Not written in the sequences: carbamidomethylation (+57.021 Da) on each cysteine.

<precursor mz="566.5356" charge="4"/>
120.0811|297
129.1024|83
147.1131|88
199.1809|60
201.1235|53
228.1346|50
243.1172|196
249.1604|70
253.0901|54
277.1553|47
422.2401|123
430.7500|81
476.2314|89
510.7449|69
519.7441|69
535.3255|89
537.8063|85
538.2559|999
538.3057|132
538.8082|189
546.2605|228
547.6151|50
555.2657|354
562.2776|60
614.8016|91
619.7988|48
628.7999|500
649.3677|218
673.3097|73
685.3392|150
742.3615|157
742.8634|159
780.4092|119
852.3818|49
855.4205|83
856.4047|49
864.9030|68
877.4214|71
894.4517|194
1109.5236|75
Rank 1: KHGLDGEDVSAFLNMNIFQK
Match probability: 0.99
Monoisotopic mass: 2262.1103 Da | Intensity explained: 60% | Bonds covered: 11 of 19 | Observed mass: 2262.113 Da | Residues the ladder does not order: K1-D8, F18-Q19
Labelled peaks:
120.0811|297 Imm-F
129.1024|83 y(1)-H2O
147.1131|88 y(1)
199.1809|60 ?
201.1235|53 ?
228.1346|50 int(LN)
243.1172|196 ?
249.1604|70 ?
253.0901|54 ?
277.1553|47 ?
422.2401|123 y(3)
430.7500|81 ?
476.2314|89 b(9)^2
510.7449|69 b(10)-H2O^2
519.7441|69 b(10)^2
535.3255|89 y(4)
537.8063|85 ?
538.2559|999 ?
538.3057|132 ?
538.8082|189 ?
546.2605|228 b(11)-H2O^2
547.6151|50 ?
555.2657|354 b(11)^2
562.2776|60 precursor-NH3^4
614.8016|91 ?
619.7988|48 b(12)-H2O^2
628.7999|500 b(12)^2
649.3677|218 y(5)
673.3097|73 ?
685.3392|150 b(13)^2
742.3615|157 b(14)^2
742.8634|159 b(14)^2 13C
780.4092|119 y(6)
852.3818|49 b(8)
855.4205|83 ?
856.4047|49 ?
864.9030|68 b(16)^2
877.4214|71 y(7)-NH3
894.4517|194 y(7)
1109.5236|75 b(11)

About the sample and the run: Recorded for this sample: run type: standard. Fragmentation: HCD. No biological sample was used; the peptides were synthesised.